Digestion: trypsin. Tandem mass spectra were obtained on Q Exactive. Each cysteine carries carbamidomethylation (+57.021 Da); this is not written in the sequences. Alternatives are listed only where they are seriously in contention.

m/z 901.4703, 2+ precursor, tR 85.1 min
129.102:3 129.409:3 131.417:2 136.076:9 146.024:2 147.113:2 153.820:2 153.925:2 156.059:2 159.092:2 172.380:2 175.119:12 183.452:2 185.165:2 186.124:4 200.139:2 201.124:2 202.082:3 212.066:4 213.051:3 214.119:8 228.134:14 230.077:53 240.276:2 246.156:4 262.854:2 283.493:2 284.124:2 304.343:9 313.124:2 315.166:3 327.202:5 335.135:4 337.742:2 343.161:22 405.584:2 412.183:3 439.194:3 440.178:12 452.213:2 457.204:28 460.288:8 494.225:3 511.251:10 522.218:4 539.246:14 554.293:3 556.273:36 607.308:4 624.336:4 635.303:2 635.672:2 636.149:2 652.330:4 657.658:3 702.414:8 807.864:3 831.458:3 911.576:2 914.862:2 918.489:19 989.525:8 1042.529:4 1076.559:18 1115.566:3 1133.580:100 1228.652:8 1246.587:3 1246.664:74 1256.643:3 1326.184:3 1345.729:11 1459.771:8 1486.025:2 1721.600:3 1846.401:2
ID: DNLNVIGSASEIETLAR (confident, 99%)
Mods: none
Elemental formula: C75H128N22O29
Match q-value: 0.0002
Measured neutral mass: 1800.926 Da
Peak identities:
y11+ 1133.580
y12+ 1246.664
b2+ 230.077
b5+ 556.273
b4+ 457.204
b3+ 343.161
y8+ 918.489
y10+ 1076.559
NL internal 228.134
b5-NH3+ 539.246
b4-NH3+ 440.178
y1+ 175.119
y13+ 1345.729
y12-H2O+ 1228.652
y4+ 460.288
y9+ 989.525
NV internal 214.119
y14+ 1459.771
y6+ 702.414
LNV internal 327.202
NV-CO internal 186.124
y2+ 246.156
b6-NH3+ 652.330
b2-H2O+ 212.066
a2+ 202.082
b2-NH3+ 213.051
y7+ 831.458
a3+ 315.166
b4-H2O+ 439.194
y11-H2O+ 1115.566
NL-CO internal 200.139